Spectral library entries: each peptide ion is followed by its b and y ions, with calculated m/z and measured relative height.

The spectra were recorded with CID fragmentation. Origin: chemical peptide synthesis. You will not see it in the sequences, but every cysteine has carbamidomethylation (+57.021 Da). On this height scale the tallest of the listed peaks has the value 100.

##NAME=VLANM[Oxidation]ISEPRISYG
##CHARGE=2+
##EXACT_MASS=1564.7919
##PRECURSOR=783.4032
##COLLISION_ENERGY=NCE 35
mz, Relative intensity, assignment
239.103, 1, y(2)
284.197, 1, b(3)
326.135, 2, y(3)
398.240, 1, b(4)
439.219, 1, y(4)
454.727, 2, y(8)^2+
545.275, 6, b(5)
564.298, 3, b(10)^2+
584.787, 2, y(10)^2+
595.320, 4, y(5)
620.840, 7, b(11)^2+
641.808, 18, y(11)^2+
658.359, 12, b(6)
664.356, 18, b(12)^2+
677.327, 21, y(12)^2+
692.373, 100, y(6)
733.869, 4, y(13)^2+
745.391, 15, b(7)
821.415, 19, y(7)
874.434, 29, b(8)
908.447, 47, y(8)
971.487, 1, b(9)
1021.531, 16, y(9)
1127.588, 3, b(10)
1168.567, 5, y(10)
1240.672, 5, b(11)
1282.610, 6, y(11)
1327.704, 3, b(12)
1353.647, 7, y(12)

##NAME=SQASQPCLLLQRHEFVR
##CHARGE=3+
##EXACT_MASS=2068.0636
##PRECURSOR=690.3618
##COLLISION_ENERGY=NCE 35
mz, Relative intensity, assignment
216.098, 7, b(2)
287.135, 5, b(3)
374.167, 2, b(4)
486.262, 1, y(7)^2+
502.226, 4, b(5)
542.804, 3, y(8)^2+
599.278, 3, b(6)
655.888, 5, y(10)^2+
784.430, 67, y(12)^2+
843.458, 2, y(6)
848.459, 15, y(13)^2+
891.975, 43, y(14)^2+
927.494, 100, y(15)^2+

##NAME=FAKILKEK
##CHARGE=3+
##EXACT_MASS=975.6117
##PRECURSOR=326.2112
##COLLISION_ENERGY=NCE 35
mz, Relative intensity, assignment
147.113, 6, y(1)
219.113, 10, b(2)
259.171, 5, y(4)^2+
276.155, 6, y(2)
287.192, 3, b(5)^2+
315.713, 5, y(5)^2+
347.208, 2, b(3)
351.239, 3, b(6)^2+
379.760, 30, y(6)^2+
404.250, 13, y(3)
415.760, 100, b(7)^2+
460.292, 6, b(4)
517.334, 8, y(4)
573.376, 3, b(5)
630.419, 11, y(5)
701.471, 1, b(6)

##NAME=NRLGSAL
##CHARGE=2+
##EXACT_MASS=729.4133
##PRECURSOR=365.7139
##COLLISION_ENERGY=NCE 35
mz, Relative intensity, assignment
132.102, 32, y(1)
203.139, 13, y(2)
271.151, 35, b(2)
290.171, 6, y(3)
300.167, 12, b(6)^2+
347.193, 26, y(4)
384.235, 16, b(3)
441.257, 9, b(4)
460.277, 43, y(5)
528.289, 19, b(5)
599.326, 100, b(6)

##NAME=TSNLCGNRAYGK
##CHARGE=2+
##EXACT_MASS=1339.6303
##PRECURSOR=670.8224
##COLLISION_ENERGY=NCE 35
mz, Relative intensity, assignment
204.134, 14, y(2)
303.130, 11, b(3)
367.198, 28, y(3)
416.214, 16, b(4)
438.235, 14, y(4)
463.219, 8, y(8)^2+
487.727, 5, b(9)^2+
519.761, 15, y(9)^2+
569.259, 9, b(10)^2+
576.783, 91, y(10)^2+
594.336, 12, y(5)
597.770, 8, b(11)^2+
620.299, 32, y(11)^2+
633.266, 4, b(6)
708.379, 10, y(6)
747.309, 9, b(7)
765.400, 68, y(7)
903.410, 24, b(8)
925.431, 100, y(8)
974.447, 35, b(9)
1038.515, 23, y(9)
1137.511, 72, b(10)
1152.558, 8, y(10)
1194.532, 24, b(11)

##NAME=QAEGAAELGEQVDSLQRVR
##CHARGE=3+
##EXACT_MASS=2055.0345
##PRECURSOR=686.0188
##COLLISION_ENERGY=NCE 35
mz, Relative intensity, assignment
329.146, 2, b(3)
379.735, 22, y(6)^2+
437.249, 2, y(7)^2+
457.204, 1, b(5)
486.783, 1, y(8)^2+
528.241, 1, b(6)
550.812, 5, y(9)^2+
615.333, 4, y(10)^2+
643.844, 24, y(11)^2+
700.386, 39, y(12)^2+
758.463, 2, y(6)
764.908, 46, y(13)^2+
800.426, 100, y(14)^2+
835.945, 16, y(15)^2+
864.455, 40, y(16)^2+
928.977, 54, y(17)^2+
964.495, 3, y(18)^2+

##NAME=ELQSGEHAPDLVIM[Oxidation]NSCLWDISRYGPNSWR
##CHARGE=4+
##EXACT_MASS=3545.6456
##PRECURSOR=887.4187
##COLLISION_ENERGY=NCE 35
mz, Relative intensity, assignment
330.167, 2, y(5)^2+
345.842, 1, y(8)^3+
358.677, 1, y(6)^2+
361.198, 2, y(2)
371.193, 4, b(3)
374.853, 2, y(9)^3+
391.177, 1, b(7)^2+
412.548, 2, y(10)^3+
426.696, 3, b(8)^2+
440.209, 2, y(7)^2+
448.230, 5, y(3)
458.225, 2, b(4)
475.222, 2, b(9)^2+
512.917, 3, y(12)^3+
515.246, 2, b(5)
518.260, 6, y(8)^2+
532.736, 3, b(10)^2+
550.611, 1, y(13)^3+
561.776, 5, y(9)^2+
562.273, 6, y(4)
589.278, 13, b(11)^2+
603.955, 2, y(14)^3+
618.318, 10, y(10)^2+
638.812, 32, b(12)^2+
644.289, 5, b(6)
659.326, 12, y(5)
675.831, 12, y(11)^2+
695.354, 20, b(13)^2+
716.347, 9, y(6)
719.991, 24, y(17)^3+
757.686, 100, y(18)^3+
768.871, 31, y(12)^2+
781.348, 10, b(7)
790.709, 5, y(19)^3+
825.413, 10, y(13)^2+
825.893, 28, b(15)^2+
828.403, 14, y(20)^3+
852.385, 17, b(8)
866.746, 39, y(21)^3+
869.409, 63, b(16)^2+
879.411, 36, y(7)
899.097, 5, y(22)^3+
905.428, 33, y(14)^2+
922.776, 2, y(23)^3+
944.442, 2, b(24)^3+
948.944, 15, y(15)^2+
949.437, 32, b(9)
963.450, 14, b(25)^3+
968.462, 6, y(24)^3+
995.800, 6, b(26)^3+
1005.967, 65, y(16)^2+
1011.476, 11, y(25)^3+
1030.483, 13, y(26)^3+
1033.815, 7, b(27)^3+
1035.512, 10, y(8)
1059.494, 24, y(27)^3+
1062.825, 6, b(28)^3+
1064.464, 8, b(10)
1079.483, 96, y(17)^2+
1099.006, 11, b(19)^2+
1102.180, 10, y(28)^3+
1122.544, 4, y(9)
1124.852, 6, b(29)^3+
1136.025, 76, y(18)^2+
1156.520, 8, b(20)^2+
1177.548, 12, b(11)
1185.560, 13, y(19)^2+
1235.628, 2, y(10)
1242.102, 3, y(20)^2+
1276.617, 20, b(12)
1299.615, 2, y(21)^2+
1348.141, 2, y(22)^2+
1389.701, 5, b(13)
1416.160, 1, b(24)^2+
1516.711, 2, y(25)^2+
1545.221, 1, y(26)^2+